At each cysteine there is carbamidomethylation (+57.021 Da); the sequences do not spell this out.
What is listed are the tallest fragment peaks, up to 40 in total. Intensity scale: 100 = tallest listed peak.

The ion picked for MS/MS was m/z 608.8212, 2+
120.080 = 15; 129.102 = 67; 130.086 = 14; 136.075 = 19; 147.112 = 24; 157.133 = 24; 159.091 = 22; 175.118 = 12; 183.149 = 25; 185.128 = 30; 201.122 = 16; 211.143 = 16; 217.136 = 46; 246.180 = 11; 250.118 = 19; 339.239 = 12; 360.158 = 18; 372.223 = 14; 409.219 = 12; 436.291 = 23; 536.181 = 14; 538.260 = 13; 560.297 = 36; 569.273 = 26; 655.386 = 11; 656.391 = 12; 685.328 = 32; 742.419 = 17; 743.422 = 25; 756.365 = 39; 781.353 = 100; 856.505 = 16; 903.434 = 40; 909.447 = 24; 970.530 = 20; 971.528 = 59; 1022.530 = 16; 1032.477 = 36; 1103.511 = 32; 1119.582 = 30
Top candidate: PPLKPDYCVK
Probability: 99%
Alternatives: n/a
Formula: C56H89N13O15S | Intensity explained: 40% | Bonds covered: 7 of 9 | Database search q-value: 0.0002 | Protein match: Retinol dehydrogenase 10 (RDH10, Q8IZV5) | Residues: 265-274 | Taxon: Homo sapiens | Residues whose order the peaks leave open: P5-D6, Y7-C8
Labelled peaks:
129.102	y1-H2O
130.086	y1-NH3
136.075	immonium Y
147.112	y1
246.180	y2
339.239	int. PLK
436.291	b4
536.181	int. PDYC
560.297	y9++
569.273	y4
781.353	y6
909.447	y7
1022.530	y8
1119.582	y9

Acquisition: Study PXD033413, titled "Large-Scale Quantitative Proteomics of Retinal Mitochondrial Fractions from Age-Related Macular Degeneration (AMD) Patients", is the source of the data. The material is from Homo sapiens. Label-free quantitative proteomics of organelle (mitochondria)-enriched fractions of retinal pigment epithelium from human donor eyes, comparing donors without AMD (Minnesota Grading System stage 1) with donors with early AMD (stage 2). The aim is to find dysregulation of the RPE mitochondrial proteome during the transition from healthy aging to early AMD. Sample details: material: retinal pigment epithelium, organelle-enriched fraction; clinical group: no AMD (Minnesota Grading System stage 1). Proteins were subjected to digestion with trypsin. Data were collected on Orbitrap Fusion Lumos.